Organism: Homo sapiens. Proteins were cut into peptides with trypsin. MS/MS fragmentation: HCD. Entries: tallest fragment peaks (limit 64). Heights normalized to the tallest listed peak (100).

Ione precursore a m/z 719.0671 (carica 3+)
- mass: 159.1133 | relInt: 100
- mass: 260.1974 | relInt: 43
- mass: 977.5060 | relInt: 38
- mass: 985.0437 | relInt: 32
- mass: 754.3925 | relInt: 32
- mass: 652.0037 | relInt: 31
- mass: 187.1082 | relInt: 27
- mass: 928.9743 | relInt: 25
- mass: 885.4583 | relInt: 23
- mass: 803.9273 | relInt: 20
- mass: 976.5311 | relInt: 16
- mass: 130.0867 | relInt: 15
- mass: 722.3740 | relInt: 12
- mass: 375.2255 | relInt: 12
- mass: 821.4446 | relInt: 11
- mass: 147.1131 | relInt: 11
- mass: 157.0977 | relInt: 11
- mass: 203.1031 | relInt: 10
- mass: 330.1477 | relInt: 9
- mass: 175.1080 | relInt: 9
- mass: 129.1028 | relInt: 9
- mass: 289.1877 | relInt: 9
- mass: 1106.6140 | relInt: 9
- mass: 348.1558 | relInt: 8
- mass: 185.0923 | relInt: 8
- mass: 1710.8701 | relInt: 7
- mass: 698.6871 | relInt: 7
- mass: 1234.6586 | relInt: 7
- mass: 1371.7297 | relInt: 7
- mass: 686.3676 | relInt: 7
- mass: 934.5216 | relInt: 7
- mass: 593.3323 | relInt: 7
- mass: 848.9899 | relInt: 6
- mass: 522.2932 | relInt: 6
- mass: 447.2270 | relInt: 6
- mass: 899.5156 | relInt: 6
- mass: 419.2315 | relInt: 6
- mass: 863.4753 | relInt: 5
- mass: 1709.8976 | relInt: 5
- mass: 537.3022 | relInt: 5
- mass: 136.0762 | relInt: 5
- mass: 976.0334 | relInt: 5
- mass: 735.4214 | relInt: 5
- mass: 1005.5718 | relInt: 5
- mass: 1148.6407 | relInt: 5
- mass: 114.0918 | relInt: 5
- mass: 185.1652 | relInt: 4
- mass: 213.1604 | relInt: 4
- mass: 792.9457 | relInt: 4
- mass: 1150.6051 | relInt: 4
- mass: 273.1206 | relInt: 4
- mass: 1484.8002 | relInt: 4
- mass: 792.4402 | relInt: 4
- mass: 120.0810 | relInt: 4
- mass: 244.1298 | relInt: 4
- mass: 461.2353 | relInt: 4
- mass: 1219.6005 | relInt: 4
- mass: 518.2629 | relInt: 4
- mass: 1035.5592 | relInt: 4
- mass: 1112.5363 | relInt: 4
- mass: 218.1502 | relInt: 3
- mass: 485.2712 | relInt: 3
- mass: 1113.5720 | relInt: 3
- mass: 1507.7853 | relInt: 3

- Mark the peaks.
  {"147.1131": "y1 +K", "260.1974": "y2 +L", "375.2255": "y3 +N(deam)", "522.2932": "y4 +F", "593.3323": "y5 +A", "722.3740": "y6 +E", "821.4446": "y7 +V", "934.5216": "y8 +L", "1005.5718": "y9 +A", "1106.6140": "y10 +T", "1234.6586": "y11 +Q", "1371.7297": "y12 +H", "686.3676": "y12^2", "1484.8002": "y13 +L", "792.4402": "y14^2 +V", "848.9899": "y15^2 +L", "899.5156": "y16^2 +T", "985.0437": "y18^2 +GN", "187.1082": "b2 +SV", "244.1298": "b3 +G", "129.1028": "y1-H2O", "130.0867": "y1-NH3", "976.0334": "y18-H2O^2", "976.5311": "y18-NH3^2", "159.1133": "a2", "157.0977": "internal VG", "185.1652": "internal LV-CO", "213.1604": "internal LV", "273.1206": "internal GNT", "330.1477": "internal EAF-H2O", "348.1558": "internal EAF", "447.2270": "internal VEAF", "120.0810": "imm F", "792.9457": "y14^2 M+1"}

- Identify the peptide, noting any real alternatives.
    SVGNTLVLHQTALVEAFN(deam)LK | 99%